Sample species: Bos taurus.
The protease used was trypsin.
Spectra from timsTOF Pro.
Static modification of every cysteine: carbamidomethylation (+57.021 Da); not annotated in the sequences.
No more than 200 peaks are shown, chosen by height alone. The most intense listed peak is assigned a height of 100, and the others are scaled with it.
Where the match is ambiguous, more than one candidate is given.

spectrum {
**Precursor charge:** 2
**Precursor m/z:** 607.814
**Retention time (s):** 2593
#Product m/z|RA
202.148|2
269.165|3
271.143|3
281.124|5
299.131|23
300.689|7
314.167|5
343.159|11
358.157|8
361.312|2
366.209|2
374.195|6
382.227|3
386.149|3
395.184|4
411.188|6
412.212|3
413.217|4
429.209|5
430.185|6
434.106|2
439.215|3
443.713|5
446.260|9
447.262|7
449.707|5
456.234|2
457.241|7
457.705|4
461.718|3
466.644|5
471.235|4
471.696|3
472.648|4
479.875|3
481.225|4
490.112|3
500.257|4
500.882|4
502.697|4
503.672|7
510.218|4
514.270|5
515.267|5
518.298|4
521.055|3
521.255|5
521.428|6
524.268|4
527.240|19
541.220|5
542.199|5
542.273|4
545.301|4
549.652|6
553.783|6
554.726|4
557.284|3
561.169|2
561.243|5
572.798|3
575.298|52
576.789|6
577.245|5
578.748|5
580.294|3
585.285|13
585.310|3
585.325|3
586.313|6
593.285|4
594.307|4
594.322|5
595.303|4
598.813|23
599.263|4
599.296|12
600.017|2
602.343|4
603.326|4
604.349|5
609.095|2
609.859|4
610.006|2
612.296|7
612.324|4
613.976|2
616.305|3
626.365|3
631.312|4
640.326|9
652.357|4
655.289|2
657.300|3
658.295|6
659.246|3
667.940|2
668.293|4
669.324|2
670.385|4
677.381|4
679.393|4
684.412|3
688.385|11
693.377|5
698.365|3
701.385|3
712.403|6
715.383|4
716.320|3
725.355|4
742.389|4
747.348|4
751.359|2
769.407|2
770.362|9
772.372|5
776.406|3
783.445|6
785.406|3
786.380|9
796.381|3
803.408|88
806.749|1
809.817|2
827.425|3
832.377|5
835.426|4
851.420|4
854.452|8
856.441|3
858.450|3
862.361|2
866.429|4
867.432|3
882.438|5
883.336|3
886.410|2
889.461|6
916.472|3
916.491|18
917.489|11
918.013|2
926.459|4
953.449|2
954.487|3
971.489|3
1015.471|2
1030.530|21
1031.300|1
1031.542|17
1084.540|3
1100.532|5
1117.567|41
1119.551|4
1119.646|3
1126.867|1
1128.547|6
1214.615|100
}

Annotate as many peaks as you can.
446.260 y4, 575.298 y5, 688.385 y6, 803.408 y7, 916.491 y8, 1030.530 y9, 1117.567 y10, 299.131 b3, 412.212 b4, 527.240 b5, 640.326 b6, 882.438 b8, 557.284 y5-H2O, 785.406 y7-H2O, 786.380 y7-NH3, 1100.532 y10-NH3, 281.124 b3-H2O, 395.184 b4-NH3, 510.218 b5-NH3, 751.359 b7-H2O, 271.143 a3, 854.452 a8, 598.813 parent-H2O++, 599.296 parent-NH3++, 1214.615 parent, 314.167 internal ELA, 343.159 internal NID, 358.157 internal DIE, 917.489 y8 13C, 1031.542 y9 13C

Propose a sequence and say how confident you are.
PSNIDIELADK (99%)

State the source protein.
Urotensin 2B (UTS2B, E1BJI3), residues 64 to 74.

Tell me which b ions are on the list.
b3, b4, b5, b6 and b8.